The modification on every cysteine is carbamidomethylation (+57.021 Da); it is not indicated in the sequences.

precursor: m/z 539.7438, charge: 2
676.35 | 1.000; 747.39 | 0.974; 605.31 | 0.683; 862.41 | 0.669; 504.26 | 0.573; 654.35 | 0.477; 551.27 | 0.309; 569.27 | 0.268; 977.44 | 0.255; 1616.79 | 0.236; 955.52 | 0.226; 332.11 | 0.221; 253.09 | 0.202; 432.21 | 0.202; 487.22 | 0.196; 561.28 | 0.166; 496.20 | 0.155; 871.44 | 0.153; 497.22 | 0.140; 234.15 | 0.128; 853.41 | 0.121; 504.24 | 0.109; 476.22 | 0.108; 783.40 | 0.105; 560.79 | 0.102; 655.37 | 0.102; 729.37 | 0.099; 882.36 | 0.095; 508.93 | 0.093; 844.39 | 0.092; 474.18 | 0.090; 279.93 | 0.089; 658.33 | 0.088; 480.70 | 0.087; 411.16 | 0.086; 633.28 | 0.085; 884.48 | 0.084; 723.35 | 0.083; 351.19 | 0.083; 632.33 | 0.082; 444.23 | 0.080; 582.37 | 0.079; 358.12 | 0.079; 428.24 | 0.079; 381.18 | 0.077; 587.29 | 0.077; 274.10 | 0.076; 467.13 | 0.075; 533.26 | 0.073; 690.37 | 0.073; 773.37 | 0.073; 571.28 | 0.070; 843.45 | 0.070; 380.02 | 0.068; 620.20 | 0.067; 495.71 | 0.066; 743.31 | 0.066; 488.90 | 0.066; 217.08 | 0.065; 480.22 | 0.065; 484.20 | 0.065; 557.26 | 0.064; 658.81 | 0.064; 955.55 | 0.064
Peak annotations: 504.26: y4; 605.31: y5; 676.35: y6; 747.39: y7; 862.41: y8; 977.44: y9; 217.08: b2; 332.11: b3; 474.18: b5; 587.29: y5-H2O; 658.33: y6-H2O; 729.37: y7-H2O; 844.39: y8-H2O; 480.22: y9-H2O^2; 480.70: y9-NH3^2
Proposed peptides:
#1 TDDAATPTMR (confidence 0.99)
Mods: none
Theoretical neutral mass: 1077.4761 Da
Precursor error: -2.8 ppm
Matched intensity: 47%
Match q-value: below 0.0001
Protein: Dolichyl-diphosphooligosaccharide--protein glycosyltransferase subunit stt3 (stt3, O94335)
Measured neutral mass: 1077.473 Da

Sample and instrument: Derived from Schizosaccharomyces pombe 927. Conditions of this sample: material: mitochondria; extract: anti-cMyc immunoprecipitate. The digesting enzyme was trypsin. The data come from timsTOF Pro.